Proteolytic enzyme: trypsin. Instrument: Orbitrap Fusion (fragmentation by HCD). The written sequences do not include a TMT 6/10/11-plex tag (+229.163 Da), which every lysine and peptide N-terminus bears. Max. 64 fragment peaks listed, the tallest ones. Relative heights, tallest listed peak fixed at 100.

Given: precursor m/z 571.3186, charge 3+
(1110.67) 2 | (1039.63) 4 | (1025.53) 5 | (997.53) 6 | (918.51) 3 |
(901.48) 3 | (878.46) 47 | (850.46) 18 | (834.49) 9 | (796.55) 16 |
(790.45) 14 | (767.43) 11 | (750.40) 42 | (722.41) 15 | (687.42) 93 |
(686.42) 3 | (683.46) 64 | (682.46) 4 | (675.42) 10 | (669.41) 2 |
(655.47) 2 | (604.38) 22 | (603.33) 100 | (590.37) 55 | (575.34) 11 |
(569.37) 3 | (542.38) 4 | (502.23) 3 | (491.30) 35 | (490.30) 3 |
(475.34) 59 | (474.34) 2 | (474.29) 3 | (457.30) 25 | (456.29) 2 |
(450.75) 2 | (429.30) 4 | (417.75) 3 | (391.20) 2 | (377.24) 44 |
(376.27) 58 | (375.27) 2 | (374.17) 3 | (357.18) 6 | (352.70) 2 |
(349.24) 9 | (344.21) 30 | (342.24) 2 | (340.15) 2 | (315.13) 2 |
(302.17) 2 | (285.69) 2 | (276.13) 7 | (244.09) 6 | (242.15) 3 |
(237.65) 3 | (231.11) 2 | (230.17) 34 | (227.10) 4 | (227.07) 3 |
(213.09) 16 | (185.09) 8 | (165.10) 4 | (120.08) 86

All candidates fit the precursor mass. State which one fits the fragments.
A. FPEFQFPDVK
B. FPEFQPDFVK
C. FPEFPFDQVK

A - FPEFQFPDVK.

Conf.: confident, 99%
Fragment matches: 120.08 [immonium F], 185.09 [internal-PD-CO], 213.09 [internal-PD], 227.10 [internal-PE], 230.17 [tag ion], 276.13 [internal-FQ], 344.21 [y4++], 349.24 [a1], 374.17 [internal-PEF], 376.27 [y1], 377.24 [b1], 417.75 [y5++], 474.29 [b2], 475.34 [y2], 502.23 [internal-PEFQ], 575.34 [a3], 590.37 [y3], 603.33 [b3], 669.41 [y4-H2O], 687.42 [y4], 722.41 [a4], 750.40 [b4], 834.49 [y5], 850.46 [a5], 878.46 [b5], 997.53 [a6], 1025.53 [b6]
Likely co-fragmented peptide: NLILLQDALDK [z=3] - 457.30 [b2], 491.30 [y2], 604.38 [y3], 675.42 [y4], 683.46 [b4], 790.45 [y5], 796.55 [b5], 918.51 [y6], 1039.63 [b7], 1110.67 [b8]